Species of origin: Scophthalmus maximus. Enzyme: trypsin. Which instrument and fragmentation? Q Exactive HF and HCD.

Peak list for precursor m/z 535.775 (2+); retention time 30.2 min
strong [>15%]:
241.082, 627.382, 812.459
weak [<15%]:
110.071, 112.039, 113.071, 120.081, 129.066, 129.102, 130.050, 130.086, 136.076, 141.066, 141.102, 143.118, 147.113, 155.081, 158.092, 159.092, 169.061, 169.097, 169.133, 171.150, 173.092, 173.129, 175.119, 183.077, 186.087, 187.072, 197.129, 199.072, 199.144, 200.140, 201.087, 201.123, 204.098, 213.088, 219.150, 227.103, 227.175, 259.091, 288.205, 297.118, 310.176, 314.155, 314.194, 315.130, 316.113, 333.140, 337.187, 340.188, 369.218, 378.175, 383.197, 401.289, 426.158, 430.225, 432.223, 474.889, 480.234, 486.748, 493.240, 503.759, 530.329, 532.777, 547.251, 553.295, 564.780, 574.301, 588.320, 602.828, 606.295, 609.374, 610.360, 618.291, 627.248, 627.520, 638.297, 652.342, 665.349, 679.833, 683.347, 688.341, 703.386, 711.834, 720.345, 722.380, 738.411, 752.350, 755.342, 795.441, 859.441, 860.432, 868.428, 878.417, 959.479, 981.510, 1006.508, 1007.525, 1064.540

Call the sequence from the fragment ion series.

Given a precursor m/z of 535.775 and a charge of 2+, the neutral mass equals 1069.535 Da.

y series from the C-terminal end, starting value H2O + H+ (19.018):
y1 175.119: +156.101 = R
y2 288.205: +113.086 = L/I
y3 401.289: +113.084 = L/I
y4 530.329: +129.040 = E
y5 627.382: +97.053 = P
y7 812.459: +185.077 = a gap (could be A + N, or G + Q, in either order)
From the final y ion to the full peptide (MH+): 258.08 = a gap consistent with E + E

b ladder as read from the N-terminus, with a proton (1.007) as the base:
b1 130.050: +129.043 = a gap consistent with E
b2 259.091: +129.041 = E
b3 316.113: +57.022 = G

b 316.113 plus y 627.382 differs from the neutral mass plus two protons by 128.05 = Q

That gives [gap 129.043]EGQPELLR; these steps do not settle the rest. L = Leu or Ile.

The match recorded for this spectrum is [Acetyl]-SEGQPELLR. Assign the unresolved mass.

[Acetyl]-S weighs 129.043, for the gap of 129.043.
Whole peptide: calculated 1069.540 Da, measured 1069.535.

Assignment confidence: 99%
Fragment matches: b1 130.050, y1-NH3 158.092, int. EG-H2O 169.061, y1 175.119, int. EG 187.072, int. PE 227.103, int. LL 227.175, b2-H2O 241.082, b2 259.091, y2 288.205, int. EGQ-H2O 297.118, y5++ 314.194, int. EGQ 315.130, b3 316.113, int. PEL 340.188, y6-H2O++ 369.218, y3 401.289, b4-H2O 426.158, y4 530.329, y5-H2O 609.374, y5-NH3 610.360, y5 627.382, y6-NH3 738.411, y7-NH3 795.441, y7 812.459, b8-H2O 878.417
Probable second peptide in the scan: NAFM[Oxidation]M[Oxidation]LIHADQER, 3+, precursor 536.58. Ions: b2 186.087, y3 432.223, y4 547.251, y6 755.342, y7 868.428, y8 981.510